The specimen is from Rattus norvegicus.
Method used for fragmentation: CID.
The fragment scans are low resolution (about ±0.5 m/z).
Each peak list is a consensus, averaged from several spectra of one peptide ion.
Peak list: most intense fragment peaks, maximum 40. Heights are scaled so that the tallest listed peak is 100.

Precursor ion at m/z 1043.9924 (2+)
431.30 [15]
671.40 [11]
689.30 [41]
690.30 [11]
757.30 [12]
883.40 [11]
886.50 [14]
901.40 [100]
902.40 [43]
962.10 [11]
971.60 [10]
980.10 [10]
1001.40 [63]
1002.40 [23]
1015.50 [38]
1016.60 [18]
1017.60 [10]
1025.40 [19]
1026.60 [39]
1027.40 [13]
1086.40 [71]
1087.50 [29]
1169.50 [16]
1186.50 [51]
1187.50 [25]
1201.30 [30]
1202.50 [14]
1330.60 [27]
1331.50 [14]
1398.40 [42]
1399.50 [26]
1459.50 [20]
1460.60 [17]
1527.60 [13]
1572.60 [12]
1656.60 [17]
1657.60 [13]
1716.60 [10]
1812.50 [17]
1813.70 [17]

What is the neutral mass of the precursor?
Applying (m/z − 1.00728) × 2 yields 2085.970 Da.

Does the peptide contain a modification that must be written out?
Nope.

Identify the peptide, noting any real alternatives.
{"KELGSLEEDANPDEEGVQK": "99%"}

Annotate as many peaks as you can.
y4 431.30, y6 689.30, y8 901.40, y9 1015.50, y10 1086.40, y11 1201.30, y12 1330.60, y13 1459.50, y14 1572.60, y16 1716.60, y18 2+ 980.10, b7 757.30, b8 886.50, b9 1001.40, b11 1186.50, b13 1398.40, b14 1527.60, b15 1656.60, y6-H2O 671.40, y8-H2O 883.40, b11-NH3 1169.50, y6 iso1 690.30, y8 iso1 902.40, b9 iso1 1002.40, y9 iso1 1016.60, y10 iso1 1087.50, b11 iso1 1187.50, y11 iso1 1202.50, y12 iso1 1331.50, b13 iso1 1399.50, y13 iso1 1460.60, b15 iso1 1657.60

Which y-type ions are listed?
y4, y6, y8, y9, y10, y11, y12, y13, y14, y16 and y18.

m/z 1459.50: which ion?
The peak at m/z 1459.50 is y13: the last 13 residues (EEDANPDEEGVQK), charge 1+.

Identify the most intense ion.
For m/z 901.40, the assignment is y8: the last 8 residues (PDEEGVQK), charge 1+.

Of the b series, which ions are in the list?
b7, b8, b9, b11, b13, b14 and b15.